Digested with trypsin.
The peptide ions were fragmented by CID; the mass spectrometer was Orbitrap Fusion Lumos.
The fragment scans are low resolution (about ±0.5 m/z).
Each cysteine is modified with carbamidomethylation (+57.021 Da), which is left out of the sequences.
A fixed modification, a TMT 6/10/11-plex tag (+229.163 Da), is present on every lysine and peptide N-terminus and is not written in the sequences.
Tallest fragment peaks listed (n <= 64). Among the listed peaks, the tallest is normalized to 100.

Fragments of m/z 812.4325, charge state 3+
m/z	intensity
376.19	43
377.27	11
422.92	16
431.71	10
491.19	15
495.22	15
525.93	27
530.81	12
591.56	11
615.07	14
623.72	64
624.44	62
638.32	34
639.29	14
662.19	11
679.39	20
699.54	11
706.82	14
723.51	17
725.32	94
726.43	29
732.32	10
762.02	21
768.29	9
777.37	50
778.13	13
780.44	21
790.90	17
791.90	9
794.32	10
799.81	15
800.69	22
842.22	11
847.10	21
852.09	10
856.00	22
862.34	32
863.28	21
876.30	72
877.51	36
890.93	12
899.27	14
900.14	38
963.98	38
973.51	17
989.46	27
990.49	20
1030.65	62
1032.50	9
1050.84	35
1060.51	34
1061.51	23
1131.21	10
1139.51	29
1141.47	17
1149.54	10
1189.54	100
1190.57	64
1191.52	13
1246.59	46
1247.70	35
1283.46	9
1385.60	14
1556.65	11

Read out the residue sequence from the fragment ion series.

In neutral form, the 3+ precursor at m/z 812.4325 has a mass of 2434.276 Da.

The y series goes from the C-terminus, and its starting value is water plus a proton (19.018):
y1 376.19: +357.17 = K(+229.16)
y2 491.19: +115.00 = D
y3 638.32: +147.13 = F
y4 725.32: +87.00 = S
y5 862.34: +137.02 = H
y ion 1149.54: +287.20 = a gap that could be M + R, or T + W
y ion 1246.59: +97.05 = P
Last y ion to MH+: 1188.69 = a gap, not read here

Starting from a proton (1.007), the b series reads from the N-terminus:
b ion 662.19: +661.18 = a gap, not read here
b ion 777.37: +115.18 = D
b ion 876.30: +98.93 = V
b ion 989.46: +113.16 = L/I
b ion 1060.51: +71.05 = A
b ion 1189.54: +129.03 = E
b ion 1385.60: +196.06 = a gap that could be P + V

b 1385.60 plus y 1149.54 differs from the neutral mass plus two protons by 98.85 = V
b 1385.60 plus y 862.34 differs from the neutral mass plus two protons by 188.35 = a gap that could be G + M, or S + T

Partial sequence: [gap 661.18]DVLAEPV[gap 188.35]HSFDK. Mass does not tell L from I, so L stands for either.

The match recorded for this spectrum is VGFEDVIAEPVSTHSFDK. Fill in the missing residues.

The gap of 661.18 is (+229.16)-VGFE, calculated 661.364.
The gap of 188.35 is ST, calculated 188.080.
Calculated mass 2434.279 Da; observed 2434.276 Da.

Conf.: very strong, 99%
Marked peaks: 376.19 [y1], 377.27 [y1 iso1], 431.71 [y5²⁺], 491.19 [y2], 495.22 [b7²⁺], 525.93 [y7²⁺], 623.72 [y9²⁺], 638.32 [y3], 639.29 [y3 iso1], 662.19 [b4], 679.39 [y10-H2O²⁺], 725.32 [y4], 726.43 [y4 iso1], 777.37 [b5], 780.44 [y12²⁺], 847.10 [b14-H2O²⁺], 856.00 [b14²⁺], 862.34 [y5], 863.28 [y5 iso1], 876.30 [b6], 899.27 [b15²⁺], 963.98 [b16-H2O²⁺], 989.46 [b7], 990.49 [b7 iso1], 1030.65 [b17²⁺], 1032.50 [y7-H2O or a8], 1060.51 [b8], 1061.51 [b8 iso1], 1149.54 [y8], 1189.54 [b9], 1190.57 [b9 iso1], 1246.59 [y9], 1247.70 [y9 iso1], 1385.60 [b11]